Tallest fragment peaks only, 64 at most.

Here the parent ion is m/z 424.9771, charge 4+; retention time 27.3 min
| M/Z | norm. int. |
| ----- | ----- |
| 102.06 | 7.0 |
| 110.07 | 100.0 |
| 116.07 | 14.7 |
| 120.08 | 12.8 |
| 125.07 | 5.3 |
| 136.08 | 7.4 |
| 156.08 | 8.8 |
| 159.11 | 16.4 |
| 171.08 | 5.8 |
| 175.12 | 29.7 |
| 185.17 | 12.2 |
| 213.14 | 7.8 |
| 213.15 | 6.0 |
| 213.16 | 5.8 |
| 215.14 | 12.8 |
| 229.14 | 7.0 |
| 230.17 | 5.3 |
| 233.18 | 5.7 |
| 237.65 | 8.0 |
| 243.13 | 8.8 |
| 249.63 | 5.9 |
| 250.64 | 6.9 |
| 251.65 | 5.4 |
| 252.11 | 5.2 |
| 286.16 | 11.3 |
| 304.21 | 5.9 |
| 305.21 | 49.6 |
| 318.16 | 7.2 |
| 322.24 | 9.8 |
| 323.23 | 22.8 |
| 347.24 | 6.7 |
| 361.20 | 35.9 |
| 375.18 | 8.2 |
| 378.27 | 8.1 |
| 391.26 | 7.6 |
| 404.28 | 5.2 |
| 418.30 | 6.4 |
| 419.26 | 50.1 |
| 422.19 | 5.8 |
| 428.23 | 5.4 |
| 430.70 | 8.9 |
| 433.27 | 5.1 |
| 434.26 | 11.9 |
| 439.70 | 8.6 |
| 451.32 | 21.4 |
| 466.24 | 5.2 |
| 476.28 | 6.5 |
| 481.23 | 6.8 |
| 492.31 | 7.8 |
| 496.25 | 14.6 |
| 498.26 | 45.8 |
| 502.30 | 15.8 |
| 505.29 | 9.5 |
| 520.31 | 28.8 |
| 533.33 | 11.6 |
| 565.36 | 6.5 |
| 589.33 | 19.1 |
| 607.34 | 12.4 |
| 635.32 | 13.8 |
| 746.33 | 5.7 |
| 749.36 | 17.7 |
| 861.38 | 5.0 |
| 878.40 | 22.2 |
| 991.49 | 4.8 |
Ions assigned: y1 (175.12), y2 (361.20), y3 (498.26), y3 2+ (249.63), y4 (635.32), y4 2+ (318.16), y5 (749.36), y5 2+ (375.18), y6 (878.40), y6 2+ (439.70), y7 (991.49), y7 2+ (496.25), b1 (419.26), b2 (520.31), b3 (607.34), y3-NH3 (481.23), y6-NH3 (861.38), y6-H2O 2+ (430.70), b2-H2O (502.30), a1 (391.26), a2 (492.31), VL-CO internal (185.17), VL internal (213.16), LE-CO internal (215.14), LE internal (243.13), NH internal (252.11), Imm-E (102.06), Imm-H (110.07), intact tag (305.21)
Proposed peptide: (+304.21)-NTSVLENHHWR
Match confidence: very strong, 99%
Monoisotopic mass: 1695.8766 Da; Bond coverage: 10 of 10; Source protein: High affinity 3',5'-cyclic-AMP phosphodiesterase 7A (PDE7A, Q13946); Species: Homo sapiens; Precursor neutral mass: 1695.879 Da; Residues the ladder does not order: none

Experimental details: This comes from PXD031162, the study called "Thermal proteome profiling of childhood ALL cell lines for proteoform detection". This one is from Homo sapiens. Cells heated 3 min at 8 temperatures (41–63 °C), freeze-thaw lysis, soluble fraction digested with Lys-C/trypsin, TMTpro 16-plex labeled (two cell lines per set), HiRIEF fractionation (pI 3-10), nanoLC C18 on Q Exactive HF, DDA top5 HCD. Recorded for this sample: material: cells; health: childhood B cell precursor acute lymphoblastic leukemia; extract: soluble protein after heat treatment; fraction: 55. Proteins were proteolysed with trypsin. Recorded with HCD fragmentation (instrument: Q Exactive HF).